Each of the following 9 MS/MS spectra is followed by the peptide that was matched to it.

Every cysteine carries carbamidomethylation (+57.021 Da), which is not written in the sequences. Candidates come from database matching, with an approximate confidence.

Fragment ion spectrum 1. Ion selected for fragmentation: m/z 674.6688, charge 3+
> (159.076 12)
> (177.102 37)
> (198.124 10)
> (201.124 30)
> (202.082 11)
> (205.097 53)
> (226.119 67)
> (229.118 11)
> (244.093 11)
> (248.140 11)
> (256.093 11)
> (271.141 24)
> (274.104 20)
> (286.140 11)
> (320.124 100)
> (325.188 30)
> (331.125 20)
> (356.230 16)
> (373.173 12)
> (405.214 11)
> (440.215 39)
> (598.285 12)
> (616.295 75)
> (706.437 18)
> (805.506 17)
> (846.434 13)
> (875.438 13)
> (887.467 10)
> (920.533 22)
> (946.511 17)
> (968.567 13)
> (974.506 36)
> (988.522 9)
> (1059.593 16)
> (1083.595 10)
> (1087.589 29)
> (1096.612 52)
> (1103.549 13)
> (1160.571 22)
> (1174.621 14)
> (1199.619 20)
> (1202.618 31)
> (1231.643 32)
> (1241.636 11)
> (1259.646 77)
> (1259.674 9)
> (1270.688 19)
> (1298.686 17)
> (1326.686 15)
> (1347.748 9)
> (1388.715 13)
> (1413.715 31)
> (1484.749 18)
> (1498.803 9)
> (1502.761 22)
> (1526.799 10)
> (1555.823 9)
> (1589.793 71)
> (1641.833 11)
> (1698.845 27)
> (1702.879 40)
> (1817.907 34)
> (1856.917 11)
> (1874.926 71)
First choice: FGDLSNEYPRKVPQVDGT [confident]
Precursor mass error: -0.4 ppm
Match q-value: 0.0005
Source protein: Cytochrome b-c1 complex subunit 1, mitochondrial (ucr-1, P98080)
Termini: one end was not made by the enzyme
Order not shown by the fragments: P9-V12, P13-T18
Marked peaks:
m/z 159.08: y2-H2O
m/z 177.10: a2
m/z 198.12: PQ-CO internal
m/z 201.12: LS internal
m/z 202.08: SN internal
m/z 205.10: b2
m/z 226.12: PQ internal
m/z 229.12: DL internal
m/z 244.09: NE internal
m/z 274.10: y3-H2O
m/z 286.14: GDL internal
m/z 320.12: b3
m/z 325.19: VPQ internal
m/z 331.13: SNE internal
m/z 373.17: y4-H2O
m/z 440.22: PQVD internal
m/z 598.29: y6-H2O
m/z 616.30: y6
m/z 706.44: PRKVPQ internal
m/z 1096.61: y10
m/z 1259.67: y11
m/z 1388.72: y12
m/z 1484.75: y13-H2O
m/z 1502.76: y13
m/z 1589.79: y14
m/z 1702.88: y15
m/z 1817.91: y16
m/z 1856.92: y17-H2O
m/z 1874.93: y17

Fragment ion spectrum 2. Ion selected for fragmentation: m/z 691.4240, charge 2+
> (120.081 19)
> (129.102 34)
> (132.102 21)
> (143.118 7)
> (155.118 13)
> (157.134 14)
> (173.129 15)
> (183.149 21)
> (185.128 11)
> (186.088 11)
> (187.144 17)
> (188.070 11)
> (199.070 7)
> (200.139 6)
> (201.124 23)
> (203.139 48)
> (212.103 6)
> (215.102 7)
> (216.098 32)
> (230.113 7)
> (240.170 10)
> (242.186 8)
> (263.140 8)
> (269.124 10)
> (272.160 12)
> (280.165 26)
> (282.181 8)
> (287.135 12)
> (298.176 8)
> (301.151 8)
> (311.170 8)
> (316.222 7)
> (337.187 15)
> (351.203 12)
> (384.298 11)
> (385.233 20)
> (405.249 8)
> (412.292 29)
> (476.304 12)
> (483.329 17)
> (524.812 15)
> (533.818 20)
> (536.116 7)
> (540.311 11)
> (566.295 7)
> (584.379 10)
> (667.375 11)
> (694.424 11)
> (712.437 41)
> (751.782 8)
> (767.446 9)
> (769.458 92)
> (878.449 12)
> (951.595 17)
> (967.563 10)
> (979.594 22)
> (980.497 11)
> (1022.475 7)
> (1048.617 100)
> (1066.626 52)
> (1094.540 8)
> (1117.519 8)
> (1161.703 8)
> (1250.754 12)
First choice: KIAVATQGPISIAI [confident]
Precursor mass error: -0.4 ppm
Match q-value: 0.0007
Source protein: Cathepsin L-like (cpl-1, O45734)
Termini: one end was not made by the enzyme
Order not shown by the fragments: K1-I2, A3-V4, P9-I10
Marked peaks:
m/z 132.10: y1
m/z 173.13: IS-CO internal
m/z 185.13: y2-H2O
m/z 186.09: QG internal
m/z 201.12: IS internal
m/z 203.14: y2
m/z 212.10: TQ-H2O internal
m/z 230.11: TQ internal
m/z 242.19: b2
m/z 269.12: TQG-H2O internal
m/z 272.16: VAT internal
m/z 280.17: PIS-H2O internal
m/z 287.14: TQG internal
m/z 298.18: PIS internal
m/z 301.15: ATQ internal
m/z 316.22: y3
m/z 384.30: a4
m/z 385.23: b8++
m/z 412.29: b4
m/z 483.33: b5
m/z 524.81: b11-H2O++
m/z 533.82: b11++
m/z 584.38: b6
m/z 694.42: b7-H2O
m/z 712.44: b7
m/z 769.46: b8
m/z 951.60: a10
m/z 979.59: b10
m/z 1048.62: b11-H2O
m/z 1066.63: b11
m/z 1161.70: b12-H2O
m/z 1250.75: b13

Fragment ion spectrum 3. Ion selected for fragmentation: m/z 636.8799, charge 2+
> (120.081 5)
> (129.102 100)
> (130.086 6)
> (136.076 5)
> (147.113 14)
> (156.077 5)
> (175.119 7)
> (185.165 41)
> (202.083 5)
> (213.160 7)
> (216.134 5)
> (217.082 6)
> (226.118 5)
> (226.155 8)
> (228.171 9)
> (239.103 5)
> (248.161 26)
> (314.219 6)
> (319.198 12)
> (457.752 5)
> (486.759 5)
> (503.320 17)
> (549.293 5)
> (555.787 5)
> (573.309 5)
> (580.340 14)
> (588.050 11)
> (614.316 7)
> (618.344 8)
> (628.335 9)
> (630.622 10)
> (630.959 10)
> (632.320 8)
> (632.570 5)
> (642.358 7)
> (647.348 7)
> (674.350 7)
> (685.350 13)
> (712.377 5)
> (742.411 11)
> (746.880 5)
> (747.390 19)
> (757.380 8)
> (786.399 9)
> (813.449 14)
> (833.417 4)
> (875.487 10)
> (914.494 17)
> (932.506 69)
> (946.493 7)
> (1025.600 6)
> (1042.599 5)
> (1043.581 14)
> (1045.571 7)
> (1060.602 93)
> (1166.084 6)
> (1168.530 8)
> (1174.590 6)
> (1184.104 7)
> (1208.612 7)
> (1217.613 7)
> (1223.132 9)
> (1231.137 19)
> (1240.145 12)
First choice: IVKGKEDALATK [confident]
Precursor mass error: +0.3 ppm
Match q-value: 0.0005
Source protein: rRNA 2'-O-methyltransferase fibrillarin (fib-1, Q22053)
Termini: one end was not made by the enzyme
Order not shown by the fragments: A8-L9
Marked peaks:
m/z 129.10: y1-H2O
m/z 130.09: y1-NH3
m/z 147.11: y1
m/z 185.17: a2
m/z 213.16: b2
m/z 228.17: VK internal
m/z 248.16: y2
m/z 314.22: KGK internal
m/z 319.20: y3
m/z 457.75: y9-H2O++
m/z 503.32: y5
m/z 580.34: y11++
m/z 618.34: y6
m/z 747.39: y7
m/z 875.49: y8
m/z 914.49: y9-H2O
m/z 932.51: y9
m/z 1025.60: b10
m/z 1042.60: y10-H2O
m/z 1043.58: y10-NH3
m/z 1060.60: y10

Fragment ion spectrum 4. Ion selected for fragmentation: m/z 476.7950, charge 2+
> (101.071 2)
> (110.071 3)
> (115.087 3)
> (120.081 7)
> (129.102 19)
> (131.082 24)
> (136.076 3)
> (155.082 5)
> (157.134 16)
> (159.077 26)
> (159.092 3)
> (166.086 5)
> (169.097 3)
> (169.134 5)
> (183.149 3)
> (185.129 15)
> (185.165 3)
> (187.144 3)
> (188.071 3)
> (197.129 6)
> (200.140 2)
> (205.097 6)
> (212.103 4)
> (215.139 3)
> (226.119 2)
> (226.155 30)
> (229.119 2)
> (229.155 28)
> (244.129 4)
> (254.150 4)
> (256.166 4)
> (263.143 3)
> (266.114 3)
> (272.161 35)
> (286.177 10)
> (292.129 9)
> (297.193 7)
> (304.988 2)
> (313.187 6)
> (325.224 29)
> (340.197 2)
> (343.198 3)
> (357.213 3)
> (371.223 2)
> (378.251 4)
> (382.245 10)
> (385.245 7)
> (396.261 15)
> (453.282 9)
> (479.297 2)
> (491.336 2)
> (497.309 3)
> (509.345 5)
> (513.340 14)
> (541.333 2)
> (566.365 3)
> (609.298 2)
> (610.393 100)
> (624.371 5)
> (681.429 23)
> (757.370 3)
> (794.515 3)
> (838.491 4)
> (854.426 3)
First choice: SALAPKVGPL [confident]
Precursor mass error: +0.1 ppm
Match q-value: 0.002
Source protein: Large ribosomal subunit protein uL11 (rpl-12, P61866)
Termini: one end was not made by the enzyme
Order not shown by the fragments: S1-A2, P9-L10
Marked peaks:
m/z 131.08: a2
m/z 155.08: GP internal
m/z 157.13: AL-CO internal
m/z 159.08: b2
m/z 169.10: AP internal
m/z 185.13: AL internal
m/z 226.16: PK internal
m/z 229.16: y2
m/z 254.15: b3-H2O
m/z 256.17: ALA internal
m/z 272.16: b3
m/z 286.18: y3
m/z 297.19: APK internal
m/z 325.22: PKV internal
m/z 343.20: b4
m/z 382.25: PKVG internal
m/z 385.25: y4
m/z 396.26: APKV internal
m/z 479.30: PKVGP internal
m/z 513.34: y5
m/z 610.39: y6
m/z 681.43: y7
m/z 794.52: y8

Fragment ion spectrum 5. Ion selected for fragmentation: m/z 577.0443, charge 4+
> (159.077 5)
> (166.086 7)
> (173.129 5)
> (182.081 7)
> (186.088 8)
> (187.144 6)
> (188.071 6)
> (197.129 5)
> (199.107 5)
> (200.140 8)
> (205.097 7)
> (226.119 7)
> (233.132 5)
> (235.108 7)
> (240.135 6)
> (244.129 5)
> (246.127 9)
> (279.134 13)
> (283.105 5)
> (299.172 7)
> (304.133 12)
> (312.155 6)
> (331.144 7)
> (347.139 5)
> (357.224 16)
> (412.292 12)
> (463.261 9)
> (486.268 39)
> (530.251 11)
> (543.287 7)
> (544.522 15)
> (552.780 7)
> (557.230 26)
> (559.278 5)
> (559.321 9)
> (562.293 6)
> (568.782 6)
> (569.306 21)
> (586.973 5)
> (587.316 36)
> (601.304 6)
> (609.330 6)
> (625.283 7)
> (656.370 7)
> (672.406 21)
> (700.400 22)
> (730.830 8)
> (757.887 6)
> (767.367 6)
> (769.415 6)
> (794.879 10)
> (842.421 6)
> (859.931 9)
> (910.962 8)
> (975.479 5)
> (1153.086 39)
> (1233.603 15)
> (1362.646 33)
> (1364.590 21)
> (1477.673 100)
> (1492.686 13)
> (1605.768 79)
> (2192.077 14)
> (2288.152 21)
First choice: RSLETLKDEEENRRICGSL [fairly confident]
Precursor mass error: -0.5 ppm
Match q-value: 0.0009
Source protein: Synaptonemal complex protein 4 (syp-4, Q9N5K3)
Termini: one end was not made by the enzyme
Order not shown by the fragments: R1-L3, E11-L19
Marked peaks:
m/z 244.13: KD internal
m/z 331.14: ICG internal
m/z 357.22: b3
m/z 463.26: b8-H2O++
m/z 486.27: b4
m/z 552.78: y9++
m/z 559.32: a5
m/z 569.31: b5-H2O
m/z 587.32: b5
m/z 601.30: b10++
m/z 672.41: a6
m/z 700.40: b6
m/z 730.83: y12-NH3++
m/z 794.88: y13-NH3++
m/z 859.93: y14++
m/z 1153.09: precursor++
m/z 1233.60: y10
m/z 1362.65: y11
m/z 1477.67: y12
m/z 1605.77: y13

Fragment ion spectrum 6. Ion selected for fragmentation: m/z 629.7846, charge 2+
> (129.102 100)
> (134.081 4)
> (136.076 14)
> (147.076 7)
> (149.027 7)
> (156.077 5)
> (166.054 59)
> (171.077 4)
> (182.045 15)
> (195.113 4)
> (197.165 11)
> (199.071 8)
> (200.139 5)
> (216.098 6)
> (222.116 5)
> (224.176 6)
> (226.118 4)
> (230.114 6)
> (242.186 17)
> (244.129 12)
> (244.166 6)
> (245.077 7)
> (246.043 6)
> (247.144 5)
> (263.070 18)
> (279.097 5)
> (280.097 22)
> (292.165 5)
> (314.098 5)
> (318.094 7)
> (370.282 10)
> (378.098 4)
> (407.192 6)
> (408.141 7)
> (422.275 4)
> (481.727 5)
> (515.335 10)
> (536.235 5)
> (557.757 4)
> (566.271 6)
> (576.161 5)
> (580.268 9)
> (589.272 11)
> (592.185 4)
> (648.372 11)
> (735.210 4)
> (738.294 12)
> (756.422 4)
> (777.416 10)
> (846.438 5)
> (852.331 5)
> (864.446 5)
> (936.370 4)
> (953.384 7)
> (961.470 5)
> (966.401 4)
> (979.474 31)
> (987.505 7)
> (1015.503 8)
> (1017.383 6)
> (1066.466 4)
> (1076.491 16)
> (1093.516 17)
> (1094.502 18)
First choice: KIKYDESDNM[+15.9949] [confident]
Precursor mass error: -0.1 ppm
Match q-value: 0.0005
Source protein: Probable mitochondrial import inner membrane translocase subunit tin-44 (tin-44, O02161)
Termini: one end was not made by the enzyme
Order not shown by the fragments: K1-I2, Y4-D5
Marked peaks:
m/z 136.08: imm(Y)
m/z 166.05: y1
m/z 216.10: y2-CH4SO
m/z 224.18: b2-H2O
m/z 242.19: b2
m/z 245.08: DE internal
m/z 263.07: y2-NH3
m/z 279.10: YD internal
m/z 280.10: y2
m/z 292.17: KY internal
m/z 370.28: b3
m/z 378.10: y3-NH3
m/z 407.19: KYD internal
m/z 408.14: YDE internal
m/z 481.73: b8-NH3++
m/z 515.34: b4-H2O
m/z 536.24: KYDE internal
m/z 648.37: b5
m/z 777.42: b6
m/z 846.44: b7-H2O
m/z 864.45: b7
m/z 953.38: y8-CH4SO
m/z 961.47: b8-H2O
m/z 979.47: b8
m/z 1017.38: y8
m/z 1066.47: y9-CH4SO
m/z 1076.49: b9-NH3
m/z 1093.52: b9

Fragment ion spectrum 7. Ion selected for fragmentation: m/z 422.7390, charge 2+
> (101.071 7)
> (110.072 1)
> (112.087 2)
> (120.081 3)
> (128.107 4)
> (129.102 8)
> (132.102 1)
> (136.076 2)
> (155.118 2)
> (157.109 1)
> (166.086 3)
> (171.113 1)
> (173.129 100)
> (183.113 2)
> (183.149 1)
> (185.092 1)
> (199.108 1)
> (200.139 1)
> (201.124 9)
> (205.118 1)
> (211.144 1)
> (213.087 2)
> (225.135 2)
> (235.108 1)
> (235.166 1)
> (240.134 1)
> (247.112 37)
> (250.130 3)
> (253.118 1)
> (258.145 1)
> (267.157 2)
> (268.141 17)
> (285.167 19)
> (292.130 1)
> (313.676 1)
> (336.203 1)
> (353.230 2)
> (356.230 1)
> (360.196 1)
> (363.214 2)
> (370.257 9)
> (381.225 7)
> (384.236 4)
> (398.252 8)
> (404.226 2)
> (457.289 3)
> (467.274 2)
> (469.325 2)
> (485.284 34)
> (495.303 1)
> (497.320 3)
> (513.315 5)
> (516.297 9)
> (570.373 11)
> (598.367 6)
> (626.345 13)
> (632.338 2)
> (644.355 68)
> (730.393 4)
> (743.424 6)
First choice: TVQRIPM [confident]
Precursor mass error: -0.2 ppm
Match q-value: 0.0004
Source protein: Uncharacterized protein Y92H12BR.3 (Y92H12BR.3, Q9BPN8)
Termini: one end was not made by the enzyme
Order not shown by the fragments: P6-M7
Marked peaks:
m/z 101.07: imm(Q)
m/z 112.09: imm(R-NH3)
m/z 173.13: a2
m/z 183.11: b2-H2O
m/z 183.15: IP-CO internal
m/z 201.12: b2
m/z 211.14: IP internal
m/z 247.11: y2
m/z 285.17: QR internal
m/z 360.20: y3
m/z 384.24: VQR internal
m/z 398.25: QRI internal
m/z 457.29: a4
m/z 467.27: b4-H2O
m/z 485.28: b4
m/z 495.30: QRIP internal
m/z 497.32: VQRI internal
m/z 516.30: y4
m/z 570.37: a5
m/z 598.37: b5
m/z 644.36: y5
m/z 743.42: y6

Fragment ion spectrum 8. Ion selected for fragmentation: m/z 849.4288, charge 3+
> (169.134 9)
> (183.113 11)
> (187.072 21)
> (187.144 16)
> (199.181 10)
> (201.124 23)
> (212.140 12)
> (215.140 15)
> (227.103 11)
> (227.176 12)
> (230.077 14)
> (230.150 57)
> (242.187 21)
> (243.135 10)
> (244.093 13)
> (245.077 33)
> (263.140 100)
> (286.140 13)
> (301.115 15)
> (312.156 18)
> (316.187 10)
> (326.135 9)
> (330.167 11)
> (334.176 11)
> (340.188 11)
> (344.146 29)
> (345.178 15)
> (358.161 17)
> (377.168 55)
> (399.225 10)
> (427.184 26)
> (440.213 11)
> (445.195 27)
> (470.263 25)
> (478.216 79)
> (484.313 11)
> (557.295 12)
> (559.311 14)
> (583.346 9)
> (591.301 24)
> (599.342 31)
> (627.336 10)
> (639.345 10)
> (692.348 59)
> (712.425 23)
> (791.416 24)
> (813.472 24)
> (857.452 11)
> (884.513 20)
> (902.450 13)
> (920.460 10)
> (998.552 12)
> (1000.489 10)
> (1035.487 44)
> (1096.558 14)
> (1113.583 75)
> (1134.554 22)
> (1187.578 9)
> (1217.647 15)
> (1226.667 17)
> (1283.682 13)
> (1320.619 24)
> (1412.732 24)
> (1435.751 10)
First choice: IKIEDITANDLGEVDEVTITKDD [confident]
Precursor mass error: -0.0 ppm
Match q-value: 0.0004
Termini: one end was not made by the enzyme
Order not shown by the fragments: I1-K2, I3-E4, K21-D23
Marked peaks:
m/z 169.13: b3-H2O++
m/z 183.11: VT-H2O internal
m/z 187.07: GE internal
m/z 187.14: IT-CO internal
m/z 201.12: VT internal
m/z 212.14: TK-H2O internal
m/z 215.14: IT internal
m/z 230.08: ND internal
m/z 230.15: TK internal
m/z 242.19: b2
m/z 243.14: IE internal
m/z 245.08: ED internal
m/z 286.14: DLG internal
m/z 301.12: AND internal
m/z 312.16: DIT-H2O internal
m/z 316.19: TIT internal
m/z 326.14: EVD-H2O internal
m/z 330.17: DIT internal
m/z 344.15: EVD internal
m/z 345.18: TKD internal
m/z 358.16: IED internal
m/z 377.17: y3
m/z 399.23: LGEV internal
m/z 445.20: DEVT internal
m/z 478.22: y4
m/z 484.31: b4
m/z 557.30: b10++
m/z 591.30: y5
m/z 599.34: b5
m/z 692.35: y6
m/z 712.43: b6
m/z 791.42: y7
m/z 813.47: b7
m/z 884.51: b8
m/z 902.45: y8-H2O
m/z 920.46: y8
m/z 998.55: b9
m/z 1035.49: y9
m/z 1096.56: b10-NH3
m/z 1113.58: b10
m/z 1134.55: y10
m/z 1226.67: b11
m/z 1283.68: b12
m/z 1320.62: y12
m/z 1412.73: b13

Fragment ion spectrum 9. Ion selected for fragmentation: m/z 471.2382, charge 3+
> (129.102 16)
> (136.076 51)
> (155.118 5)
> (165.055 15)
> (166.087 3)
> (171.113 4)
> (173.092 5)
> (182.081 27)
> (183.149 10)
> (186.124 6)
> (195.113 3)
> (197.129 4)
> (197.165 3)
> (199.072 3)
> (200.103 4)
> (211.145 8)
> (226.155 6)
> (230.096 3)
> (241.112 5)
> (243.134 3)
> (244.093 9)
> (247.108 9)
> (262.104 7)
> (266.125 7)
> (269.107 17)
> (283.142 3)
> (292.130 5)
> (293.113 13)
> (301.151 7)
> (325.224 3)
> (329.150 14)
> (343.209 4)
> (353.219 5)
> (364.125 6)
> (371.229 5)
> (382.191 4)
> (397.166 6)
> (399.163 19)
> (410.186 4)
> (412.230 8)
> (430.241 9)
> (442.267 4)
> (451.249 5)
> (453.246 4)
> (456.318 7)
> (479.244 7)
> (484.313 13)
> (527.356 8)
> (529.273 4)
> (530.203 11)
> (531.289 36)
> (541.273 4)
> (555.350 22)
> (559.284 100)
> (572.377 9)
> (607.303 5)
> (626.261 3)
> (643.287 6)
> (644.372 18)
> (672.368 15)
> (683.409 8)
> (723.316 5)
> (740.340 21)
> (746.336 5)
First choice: RSVSELPIMHQD [confident]
Precursor mass error: +0.2 ppm
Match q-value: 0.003
Termini: one end was not made by the enzyme
Order not shown by the fragments: R1-V3, Q11-D12
Marked peaks:
m/z 244.09: y2-H2O
m/z 262.10: y2
m/z 343.21: b3
m/z 382.19: IMH internal
m/z 397.17: MHQ internal
m/z 399.16: y3
m/z 412.23: b4-H2O
m/z 430.24: b4
m/z 479.24: PIMH internal
m/z 530.20: y4
m/z 531.29: a5
m/z 541.27: b5-H2O
m/z 559.28: b5
m/z 607.30: PIMHQ internal
m/z 626.26: y5-NH3
m/z 643.29: y5
m/z 644.37: a6
m/z 672.37: b6
m/z 723.32: y6-NH3
m/z 740.34: y6

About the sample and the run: Sampled organism(s): Caenorhabditis elegans. The study asks whether the disordered C-terminal domain of the synaptonemal complex protein SYP-4 carries phosphorylation sites that regulate meiotic crossovers in C. elegans. HA-tagged SYP-4 was immunoprecipitated from meiotic nuclei of synchronised young adults (three biological replicates; two trypsin-digested, one chymotrypsin-digested) and analysed for phosphosites. There are no treatment or genotype comparisons. Digestion of the proteins employed chymotrypsin.